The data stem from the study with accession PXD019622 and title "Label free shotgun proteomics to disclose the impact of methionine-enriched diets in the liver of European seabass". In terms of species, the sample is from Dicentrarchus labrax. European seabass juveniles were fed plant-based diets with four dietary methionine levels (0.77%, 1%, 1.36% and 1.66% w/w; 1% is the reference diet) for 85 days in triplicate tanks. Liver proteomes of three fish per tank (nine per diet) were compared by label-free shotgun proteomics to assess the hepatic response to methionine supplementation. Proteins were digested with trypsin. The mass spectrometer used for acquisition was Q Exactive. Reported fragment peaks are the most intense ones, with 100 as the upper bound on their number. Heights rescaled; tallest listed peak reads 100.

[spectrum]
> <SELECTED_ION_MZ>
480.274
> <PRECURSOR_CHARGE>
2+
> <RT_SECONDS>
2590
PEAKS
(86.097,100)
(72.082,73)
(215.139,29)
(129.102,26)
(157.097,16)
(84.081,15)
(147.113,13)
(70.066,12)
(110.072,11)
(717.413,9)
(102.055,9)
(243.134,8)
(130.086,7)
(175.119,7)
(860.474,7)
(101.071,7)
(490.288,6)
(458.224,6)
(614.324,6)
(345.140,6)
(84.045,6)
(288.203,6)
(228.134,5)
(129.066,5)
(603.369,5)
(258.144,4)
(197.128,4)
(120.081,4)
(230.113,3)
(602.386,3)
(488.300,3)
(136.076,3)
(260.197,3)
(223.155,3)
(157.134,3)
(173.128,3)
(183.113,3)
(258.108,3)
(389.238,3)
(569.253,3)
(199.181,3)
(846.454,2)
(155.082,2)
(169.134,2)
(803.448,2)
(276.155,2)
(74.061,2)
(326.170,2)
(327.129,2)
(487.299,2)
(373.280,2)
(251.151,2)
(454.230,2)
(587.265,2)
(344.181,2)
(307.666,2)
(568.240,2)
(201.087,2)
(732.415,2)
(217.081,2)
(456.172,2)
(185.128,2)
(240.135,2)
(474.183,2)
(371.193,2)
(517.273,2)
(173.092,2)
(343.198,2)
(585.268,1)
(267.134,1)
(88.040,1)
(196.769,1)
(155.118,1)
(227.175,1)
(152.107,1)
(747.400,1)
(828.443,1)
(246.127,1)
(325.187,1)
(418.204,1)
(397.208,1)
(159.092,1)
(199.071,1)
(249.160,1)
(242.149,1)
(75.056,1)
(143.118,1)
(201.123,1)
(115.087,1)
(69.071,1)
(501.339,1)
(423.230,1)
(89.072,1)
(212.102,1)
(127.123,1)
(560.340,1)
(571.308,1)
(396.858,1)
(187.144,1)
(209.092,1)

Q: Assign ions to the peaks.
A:
- y1, 147.113
- y2, 276.155
- y3, 389.238
- y4, 490.288
- y5, 603.369
- y6, 732.415
- y7, 803.448
- y8, 860.474
- b2, 157.097
- b3, 228.134
- b6, 571.308
- y1-NH3, 130.086
- y2-H2O, 258.144
- a2, 129.102
- int. GA-CO, 101.071
- int. GA, 129.066
- int. AE-CO, 173.092
- int. IT-CO, 187.144
- int. IT-H2O, 197.128
- int. AE, 201.087
- int. IT, 215.139
- int. EI, 243.134
- int. GAE, 258.108
- int. EIT-H2O, 326.170
- int. EIT, 344.181
- int. GAEI, 371.193
- immonium V, 72.082
- immonium T, 74.061
- immonium E-H2O, 84.045
- immonium K-NH3, 84.081
- immonium L/I, 86.097
- immonium E, 102.055

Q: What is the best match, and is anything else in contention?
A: VGAEITLEK [0.99]

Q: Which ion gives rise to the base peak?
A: The peak at m/z 86.097 is the ion immonium L/I, which here means the immonium ion of leucine or isoleucine.

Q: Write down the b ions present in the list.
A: b2, b3 and b6.